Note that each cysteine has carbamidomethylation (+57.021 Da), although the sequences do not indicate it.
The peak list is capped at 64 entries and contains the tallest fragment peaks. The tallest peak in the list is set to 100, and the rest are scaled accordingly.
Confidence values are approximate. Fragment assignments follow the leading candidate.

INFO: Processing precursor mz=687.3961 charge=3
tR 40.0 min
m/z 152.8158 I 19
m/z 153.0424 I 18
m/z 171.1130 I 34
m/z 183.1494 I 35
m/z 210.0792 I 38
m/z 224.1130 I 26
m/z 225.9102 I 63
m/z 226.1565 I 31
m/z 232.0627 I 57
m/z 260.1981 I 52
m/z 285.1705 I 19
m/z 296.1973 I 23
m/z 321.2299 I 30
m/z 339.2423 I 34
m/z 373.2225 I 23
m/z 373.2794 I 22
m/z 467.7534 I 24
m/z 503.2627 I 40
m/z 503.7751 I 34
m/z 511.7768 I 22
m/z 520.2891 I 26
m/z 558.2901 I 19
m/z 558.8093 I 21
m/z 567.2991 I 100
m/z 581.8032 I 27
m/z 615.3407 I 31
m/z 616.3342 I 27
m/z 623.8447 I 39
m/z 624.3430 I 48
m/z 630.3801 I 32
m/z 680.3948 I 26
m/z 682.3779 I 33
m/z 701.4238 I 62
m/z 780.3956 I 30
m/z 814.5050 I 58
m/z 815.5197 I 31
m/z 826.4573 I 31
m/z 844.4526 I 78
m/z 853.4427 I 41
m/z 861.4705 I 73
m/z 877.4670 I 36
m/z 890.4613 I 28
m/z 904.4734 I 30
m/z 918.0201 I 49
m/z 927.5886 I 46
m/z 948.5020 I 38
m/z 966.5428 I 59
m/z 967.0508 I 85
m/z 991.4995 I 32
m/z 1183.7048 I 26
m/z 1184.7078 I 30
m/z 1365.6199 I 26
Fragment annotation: 260.1981 -> y2, 373.2794 -> y3, 630.3801 -> y6, 701.4238 -> y7, 814.5050 -> y8, 927.5886 -> y9, 1183.7048 -> y12, 861.4705 -> y17++, 918.0201 -> y18++, 966.5428 -> y19++, 226.1565 -> b2, 339.2423 -> b3, 877.4670 -> b8, 467.7534 -> b9++, 503.2627 -> b10++, 567.2991 -> b11++, 623.8447 -> b12++, 680.3948 -> b13++, 844.4526 -> b17++, 321.2299 -> b3-H2O, 558.2901 -> b11-H2O++, 171.1130 -> internal AV, 624.3430 -> b12++ iso1, 967.0508 -> y19++ iso1, 1184.7078 -> y12 iso1
Proposed peptide: KPIAAVCHGAQLLAAADILK 99%
Modifications: only the fixed ones
Formula: C92H158N26O25S
Theoretical neutral mass: 2059.1612 Da
Error: +2.5 ppm
Matched intensity: 58%
Cleavages seen: 12 of 19
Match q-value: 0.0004
Order not fixed by the main ion series: A4-H8, A15-D17, L19-K20

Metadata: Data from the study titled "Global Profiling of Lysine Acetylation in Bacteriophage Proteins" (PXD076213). SDS lysis with sonication, acetone precipitation, solubilisation in urea, RapiGest or deoxycholate, reduction and alkylation, trypsin digestion, C18 desalting, PTMScan acetyl-lysine immunoaffinity enrichment, LC-MS/MS on a Q Exactive HF. The proteins were cleaved with trypsin. Measured on Q Exactive HF (HCD).